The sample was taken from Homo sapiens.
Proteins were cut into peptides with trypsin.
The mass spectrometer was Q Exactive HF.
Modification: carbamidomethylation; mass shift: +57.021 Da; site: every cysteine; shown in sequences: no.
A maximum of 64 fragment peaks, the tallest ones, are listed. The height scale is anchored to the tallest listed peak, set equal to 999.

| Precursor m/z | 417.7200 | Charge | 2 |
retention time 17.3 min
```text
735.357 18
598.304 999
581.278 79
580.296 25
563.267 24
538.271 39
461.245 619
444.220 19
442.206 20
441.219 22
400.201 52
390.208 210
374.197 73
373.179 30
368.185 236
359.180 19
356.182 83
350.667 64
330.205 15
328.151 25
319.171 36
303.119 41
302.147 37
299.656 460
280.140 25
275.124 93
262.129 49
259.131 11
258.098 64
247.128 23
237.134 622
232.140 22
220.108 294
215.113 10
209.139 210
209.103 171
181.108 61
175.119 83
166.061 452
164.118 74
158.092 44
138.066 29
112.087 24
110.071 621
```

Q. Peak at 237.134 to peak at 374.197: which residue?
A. Between the peaks lies a gap of 137.063, matching histidine (H), for which the residue mass is 137.059.

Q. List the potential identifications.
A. VHHAASGR, 0.99

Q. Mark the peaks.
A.
imm. H	110.071
imm. R-NH3	112.087
y1-NH3	158.092
y1	175.119
int. HA-CO	181.108
int. HA	209.103
a2	209.139
y2-NH3	215.113
y2	232.140
b2	237.134
int. HH-CO	247.128
int. HH	275.124
int. HAA	280.140
y6++	299.656
y3-NH3	302.147
y3	319.171
b3-H2O	356.182
y7-H2O++	359.180
y7++	368.185
y4-NH3	373.179
b3	374.197
y4	390.208
y5-NH3	444.220
y5	461.245
y6-H2O	580.296
y6-NH3	581.278
y6	598.304
y7	735.357

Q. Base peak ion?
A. The ion at m/z 598.304 is y6, corresponding to the last 6 residues (HAASGR), charge 1+.

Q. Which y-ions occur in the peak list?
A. y1, y2, y3, y4, y5, y6 and y7.

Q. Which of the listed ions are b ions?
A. b2 and b3.

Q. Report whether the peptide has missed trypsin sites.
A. Zero missed sites.